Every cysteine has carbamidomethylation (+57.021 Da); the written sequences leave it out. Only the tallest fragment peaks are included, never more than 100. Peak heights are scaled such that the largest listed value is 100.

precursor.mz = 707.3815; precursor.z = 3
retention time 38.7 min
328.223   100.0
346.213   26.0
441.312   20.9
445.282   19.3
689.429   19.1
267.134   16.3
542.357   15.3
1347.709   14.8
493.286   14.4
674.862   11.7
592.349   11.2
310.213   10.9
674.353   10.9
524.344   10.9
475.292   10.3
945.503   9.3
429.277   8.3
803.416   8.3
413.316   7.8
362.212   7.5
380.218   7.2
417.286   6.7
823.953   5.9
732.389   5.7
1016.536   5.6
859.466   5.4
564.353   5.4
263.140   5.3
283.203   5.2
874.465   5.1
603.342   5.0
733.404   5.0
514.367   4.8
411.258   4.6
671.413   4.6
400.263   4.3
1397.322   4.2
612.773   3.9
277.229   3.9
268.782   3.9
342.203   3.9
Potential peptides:
- ELVVVSLSNYAAAAEVLSER (90%)
Molecular formula: C93H154N24O32 | Error: +3.1 ppm | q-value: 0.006 | From protein: NADP oxidoreductase, coenzyme F420-dependent (MXAN_2154, Q1DAE6)
Interpreted peaks: b3+ (342.203); y5+ (603.342); y6+ (732.389); y7+ (803.416); y8+ (874.465); y9+ (945.503); y10+ (1016.536)

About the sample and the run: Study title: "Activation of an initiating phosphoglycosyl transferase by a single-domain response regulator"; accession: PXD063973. The origin of the sample is Myxococcus xanthus DK 1622. The sample: strain: DK1622 background; material: cells. Digestion of the proteins employed trypsin. Mass spectrometer: Orbitrap Exploris 480. Fragmentation method: HCD.